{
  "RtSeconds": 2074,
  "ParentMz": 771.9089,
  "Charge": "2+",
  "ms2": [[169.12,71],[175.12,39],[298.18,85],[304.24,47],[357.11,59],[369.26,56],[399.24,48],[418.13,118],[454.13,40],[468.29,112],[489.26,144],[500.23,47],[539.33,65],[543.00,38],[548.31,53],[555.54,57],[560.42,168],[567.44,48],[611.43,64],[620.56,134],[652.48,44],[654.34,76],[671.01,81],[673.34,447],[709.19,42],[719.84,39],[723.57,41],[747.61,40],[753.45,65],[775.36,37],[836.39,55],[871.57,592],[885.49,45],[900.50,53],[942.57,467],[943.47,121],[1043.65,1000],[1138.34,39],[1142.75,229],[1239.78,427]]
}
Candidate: SDTPVTAVVLAAGEGR
Confidence in the match: 0.99
Mods: none
Molecular formula: C65H111N19O24
Monoisotopic mass: 1541.8049 Da
Explained intensity: 78%
Bonds covered: 10 of 15
Neutral mass: 1541.803 Da
Stretches of unproven order: S1-D2, G13-R16
Matched peaks:
  418.13 y4
  489.26 y5 +A
  560.42 y6 +A
  673.34 y7 +L
  871.57 y9 +VV
  942.57 y10 +A
  1043.65 y11 +T
  1142.75 y12 +V
  1239.78 y13 +P
  620.56 y13++
  671.01 y14++ +T
  304.24 b3 +SDT
  500.23 b5 +PV
  611.43 y13-H2O++
  654.34 b7-H2O
  753.45 b8-H2O
  943.47 y10 isotope

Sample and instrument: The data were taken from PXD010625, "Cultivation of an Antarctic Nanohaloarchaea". Conditions of this sample: run type: fraction series; organism: Candidatus Nanohaloarchaeum antarcticus with Halorubrum lacusprofundi (enrichment co-culture); material: cells (whole cell protein extract); extract: SDS-PAGE gel slice, in-gel trypsin digest; fraction: gel slice below 52 kDa. Peptides were generated by digestion with trypsin. Analysis was carried out on Orbitrap Fusion Lumos. Expect fragment mass errors of up to 0.5 m/z.